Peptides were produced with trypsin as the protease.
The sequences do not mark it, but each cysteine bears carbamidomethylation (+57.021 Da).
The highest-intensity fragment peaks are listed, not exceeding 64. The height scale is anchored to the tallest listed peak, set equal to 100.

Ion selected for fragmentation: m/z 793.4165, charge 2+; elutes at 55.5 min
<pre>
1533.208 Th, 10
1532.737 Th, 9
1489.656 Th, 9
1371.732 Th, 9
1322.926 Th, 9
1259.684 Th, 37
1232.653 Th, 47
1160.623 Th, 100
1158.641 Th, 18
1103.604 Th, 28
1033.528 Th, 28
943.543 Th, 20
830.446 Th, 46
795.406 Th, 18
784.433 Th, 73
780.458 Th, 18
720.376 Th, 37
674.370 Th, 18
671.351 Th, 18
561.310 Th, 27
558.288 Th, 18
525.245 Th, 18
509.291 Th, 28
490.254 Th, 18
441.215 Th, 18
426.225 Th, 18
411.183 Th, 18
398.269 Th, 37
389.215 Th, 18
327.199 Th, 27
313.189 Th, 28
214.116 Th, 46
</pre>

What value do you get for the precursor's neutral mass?
A neutral mass of 1584.818 Da follows from (m/z − 1.00728) × 2.

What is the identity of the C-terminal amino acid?
That is lysine (K).

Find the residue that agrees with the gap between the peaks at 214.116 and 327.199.
The distance between the peaks is 113.083, which fits the residue mass of leucine or isoleucine (L/I), 113.084.

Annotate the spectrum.
y4 490.25, y5 561.31, y6 674.37, y8 830.45, y9 943.54, y10 1103.60, y11 1160.62, y12 1259.68, b3 214.12, b4 327.20, b9-H2O 795.41, precursor-H2O^2+ 784.43

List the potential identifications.
AAAIVGCIGVIAEVDK
Certainty: 90%
Not ruled out: nothing close

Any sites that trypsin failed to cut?
The peptide contains none.